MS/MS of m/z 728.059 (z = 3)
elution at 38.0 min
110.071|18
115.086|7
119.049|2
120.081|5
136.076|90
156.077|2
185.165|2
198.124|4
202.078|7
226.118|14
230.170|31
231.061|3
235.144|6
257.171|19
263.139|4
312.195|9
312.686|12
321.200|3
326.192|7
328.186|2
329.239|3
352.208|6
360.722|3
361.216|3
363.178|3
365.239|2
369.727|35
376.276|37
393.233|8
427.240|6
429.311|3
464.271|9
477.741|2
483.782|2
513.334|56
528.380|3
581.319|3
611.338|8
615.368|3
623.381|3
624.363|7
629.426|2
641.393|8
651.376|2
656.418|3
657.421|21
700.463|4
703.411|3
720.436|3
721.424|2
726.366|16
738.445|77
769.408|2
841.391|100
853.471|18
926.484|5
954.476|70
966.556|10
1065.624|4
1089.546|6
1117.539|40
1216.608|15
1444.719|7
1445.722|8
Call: [TMT6plex]-YAFDDIYVIDPQHK[TMT6plex]
Estimated confidence: 99%
Mods: a TMT 6/10/11-plex tag on the N-terminus and a TMT 6/10/11-plex tag on K14; Formula: C97[13C]8H154N20[15N]2O28; Calculated mass: 2181.1512 Da; Matched intensity: 89%; Cleavages seen: 13 of 13; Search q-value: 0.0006; Measured neutral mass: 2181.155 Da; Order taken from the database: none
Marked peaks:
110.071|18 = immonium H
115.086|7 = ?
119.049|2 = ?
120.081|5 = immonium F
136.076|90 = immonium Y
156.077|2 = ?
185.165|2 = ?
198.124|4 = int PQ-CO
202.078|7 = ?
226.118|14 = int PQ
230.170|31 = tag ion
231.061|3 = int DD
235.144|6 = int YV-CO
257.171|19 = y2++
263.139|4 = int YV
312.195|9 = ?
312.686|12 = y3-NH3++
321.200|3 = y3++
326.192|7 = ?
328.186|2 = int VID
329.239|3 = ?
352.208|6 = ?
360.722|3 = ?
361.216|3 = y4-NH3++
363.178|3 = int PQH
365.239|2 = a1+
369.727|35 = y4++
376.276|37 = y1+
393.233|8 = b1+
427.240|6 = y5++
429.311|3 = ?
464.271|9 = b2+
477.741|2 = ?
483.782|2 = y6++
513.334|56 = y2+
528.380|3 = ?
581.319|3 = ?
611.338|8 = b3+
615.368|3 = ?
623.381|3 = y3-H2O+
624.363|7 = y3-NH3+
629.426|2 = ?
641.393|8 = y3+
651.376|2 = ?
656.418|3 = ?
657.421|21 = ?
700.463|4 = ?
703.411|3 = ?
720.436|3 = y4-H2O+
721.424|2 = y4-NH3+
726.366|16 = b4+
738.445|77 = y4+
769.408|2 = ?
841.391|100 = b5+
853.471|18 = y5+
926.484|5 = a6+
954.476|70 = b6+
966.556|10 = y6+
1065.624|4 = y7+
1089.546|6 = a7+
1117.539|40 = b7+
1216.608|15 = b8+
1444.719|7 = b10+
1445.722|8 = b10+ isotope

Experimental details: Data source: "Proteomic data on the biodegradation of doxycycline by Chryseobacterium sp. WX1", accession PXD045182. organism=Chryseobacterium sp. P567. Protein cleavage by trypsin. Spectra from Orbitrap Exploris 480, fragmentation method HCD.